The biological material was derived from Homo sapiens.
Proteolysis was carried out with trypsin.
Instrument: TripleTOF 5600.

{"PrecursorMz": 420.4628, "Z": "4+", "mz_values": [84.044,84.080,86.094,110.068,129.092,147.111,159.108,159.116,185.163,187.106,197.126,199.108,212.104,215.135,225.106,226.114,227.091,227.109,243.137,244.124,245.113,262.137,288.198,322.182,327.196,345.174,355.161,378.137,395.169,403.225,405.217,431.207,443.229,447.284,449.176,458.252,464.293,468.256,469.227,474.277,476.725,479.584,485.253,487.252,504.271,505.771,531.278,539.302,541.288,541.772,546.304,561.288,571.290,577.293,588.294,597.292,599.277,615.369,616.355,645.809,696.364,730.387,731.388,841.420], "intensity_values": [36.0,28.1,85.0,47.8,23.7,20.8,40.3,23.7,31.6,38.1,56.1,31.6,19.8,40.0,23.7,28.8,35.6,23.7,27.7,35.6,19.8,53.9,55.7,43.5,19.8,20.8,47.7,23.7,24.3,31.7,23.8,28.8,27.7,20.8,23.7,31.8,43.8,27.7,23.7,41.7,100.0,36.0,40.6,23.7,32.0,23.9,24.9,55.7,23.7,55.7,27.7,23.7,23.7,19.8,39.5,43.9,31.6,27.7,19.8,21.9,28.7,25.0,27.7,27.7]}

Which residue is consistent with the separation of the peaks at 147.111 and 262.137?
The residue mass of aspartate (D) is 115.027, which matches the gap of 115.026.

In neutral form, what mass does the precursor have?
1677.822 Da, from (m/z − 1.00728) × 4.

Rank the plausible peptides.
1) ELPEQLQEHAIEDK, 95%

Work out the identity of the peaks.
147.111	y(1)
262.137	y(2)
504.271	y(4)
841.420	y(7)
541.772	y(9)++
479.584	y(12)+++
243.137	b(2)
469.227	b(4)
597.292	b(5)
588.294	b(10)++
245.113	y(2)-NH3
487.252	y(4)-NH3
244.124	y(4)-NH3++
476.725	y(8)-NH3++
322.182	b(3)-H2O
215.135	a(2)
355.161	int PEQ
395.169	int QEH
84.044	immonium E-H2O
84.080	immonium K-NH3
86.094	immonium L/I